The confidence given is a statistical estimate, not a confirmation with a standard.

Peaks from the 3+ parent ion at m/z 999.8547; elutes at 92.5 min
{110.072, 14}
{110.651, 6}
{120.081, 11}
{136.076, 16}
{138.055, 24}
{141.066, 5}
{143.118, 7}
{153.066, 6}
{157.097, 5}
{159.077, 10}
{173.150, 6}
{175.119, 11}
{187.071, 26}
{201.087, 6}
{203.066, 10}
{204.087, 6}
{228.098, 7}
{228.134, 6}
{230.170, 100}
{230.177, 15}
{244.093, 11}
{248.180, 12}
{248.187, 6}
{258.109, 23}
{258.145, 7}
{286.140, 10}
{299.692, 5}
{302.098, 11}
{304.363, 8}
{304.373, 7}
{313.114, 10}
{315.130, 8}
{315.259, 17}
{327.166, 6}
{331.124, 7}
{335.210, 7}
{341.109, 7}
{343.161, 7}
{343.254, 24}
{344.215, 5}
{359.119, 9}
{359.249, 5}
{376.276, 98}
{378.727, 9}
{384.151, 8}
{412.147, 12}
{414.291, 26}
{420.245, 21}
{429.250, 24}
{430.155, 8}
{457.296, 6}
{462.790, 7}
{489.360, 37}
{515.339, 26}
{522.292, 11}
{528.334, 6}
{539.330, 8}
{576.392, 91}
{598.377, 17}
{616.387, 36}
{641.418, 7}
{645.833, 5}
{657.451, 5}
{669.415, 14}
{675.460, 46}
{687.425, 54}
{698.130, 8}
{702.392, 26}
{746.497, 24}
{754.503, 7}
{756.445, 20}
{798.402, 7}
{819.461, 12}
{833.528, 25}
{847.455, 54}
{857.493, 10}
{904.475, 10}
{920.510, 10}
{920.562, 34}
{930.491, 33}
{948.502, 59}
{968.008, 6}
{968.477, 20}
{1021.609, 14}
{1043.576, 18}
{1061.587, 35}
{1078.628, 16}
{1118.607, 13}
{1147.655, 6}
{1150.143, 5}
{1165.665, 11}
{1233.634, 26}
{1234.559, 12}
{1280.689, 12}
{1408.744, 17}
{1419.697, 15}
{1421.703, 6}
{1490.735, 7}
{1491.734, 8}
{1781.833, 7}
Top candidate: [TMT6plex]-LATTAC[Carbamidomethyl]TLGDGEAVGADSGTSSAVSLK[TMT6plex]
Conf.: 99%
Mods: a TMT 6/10/11-plex tag on the N-terminus, carbamidomethylation on C6 and a TMT 6/10/11-plex tag on K27
Elemental formula: C119[13C]8H215N31[15N]2O47S
Error: +1.5 ppm
Matched intensity: 71%
Precursor neutral mass: 2996.542 Da
Assignments: {"int(GT-H2O)": 141.07, "int(VG)": 157.10, "int(GT)": 159.08, "int(GE)": 187.07, "int(EA)": 201.09, "int(DS)": 203.07, "int(AVG)": 228.13, "intact tag": 230.17, "int(GAD)": 244.09, "int(GEA)": 258.11, "int(SAV)": 258.15, "int(LGD)": 286.14, "int(DGE)": 302.10, "a1": 315.26, "int(GADS)": 331.12, "int(LGDG)": 343.16, "b1": 343.25, "int(GDGE)": 359.12, "y1-NH3": 359.25, "y1": 376.28, "b2": 414.29, "y2": 489.36, "b3": 515.34, "y3": 576.39, "b4-H2O": 598.38, "b4": 616.39, "y4-H2O": 657.45, "b5-H2O": 669.42, "y4": 675.46, "b5": 687.43, "y5": 746.50, "a6": 819.46, "y6": 833.53, "b6": 847.46, "a7": 920.51, "y7": 920.56, "b7-H2O": 930.49, "b7": 948.50, "y8": 1021.61, "b8-H2O": 1043.58, "b8": 1061.59, "y9": 1078.63, "b9": 1118.61, "y10-H2O": 1147.66, "y10": 1165.67, "b10": 1233.63, "y11": 1280.69, "y13": 1408.74, "b12": 1419.70, "b13": 1490.74, "b13 13C": 1491.73}

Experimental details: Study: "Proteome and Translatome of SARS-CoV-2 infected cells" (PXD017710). Sample species: Homo sapiens. Recorded for this sample: run type: fraction series; material: cells; fraction: 4. Digested with trypsin. Mass spectrometer Q Exactive HF, fragmentation HCD.